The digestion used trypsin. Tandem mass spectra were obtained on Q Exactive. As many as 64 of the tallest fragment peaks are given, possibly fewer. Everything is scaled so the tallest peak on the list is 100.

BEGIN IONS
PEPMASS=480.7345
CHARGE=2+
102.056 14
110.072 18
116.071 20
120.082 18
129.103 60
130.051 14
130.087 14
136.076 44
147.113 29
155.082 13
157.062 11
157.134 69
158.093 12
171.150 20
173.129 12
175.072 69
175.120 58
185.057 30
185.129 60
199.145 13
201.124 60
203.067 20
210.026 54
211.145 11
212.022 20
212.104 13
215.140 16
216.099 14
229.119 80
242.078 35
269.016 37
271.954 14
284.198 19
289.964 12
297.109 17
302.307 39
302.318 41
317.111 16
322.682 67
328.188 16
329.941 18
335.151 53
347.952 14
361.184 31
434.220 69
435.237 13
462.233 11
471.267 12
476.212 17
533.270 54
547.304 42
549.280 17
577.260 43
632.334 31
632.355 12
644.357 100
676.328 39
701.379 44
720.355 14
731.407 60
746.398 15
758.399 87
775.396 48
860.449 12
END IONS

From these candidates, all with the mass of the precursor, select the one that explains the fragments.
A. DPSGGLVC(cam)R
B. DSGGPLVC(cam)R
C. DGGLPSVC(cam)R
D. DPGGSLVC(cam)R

The answer is B. The matched b and y ions number 4 for A, 10 for B, 3 for C and 4 for D.

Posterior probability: 99%
Peak labels: 175.120 (y1); 335.151 (y2); 434.220 (y3); 547.304 (y4); 644.357 (y5); 322.682 (y5 2+); 701.379 (y6); 758.399 (y7); 203.067 (b2); 317.111 (b4); 158.093 (y1-NH3); 185.057 (b2-H2O); 242.078 (b3-H2O); 175.072 (a2); 212.104 (int GGP)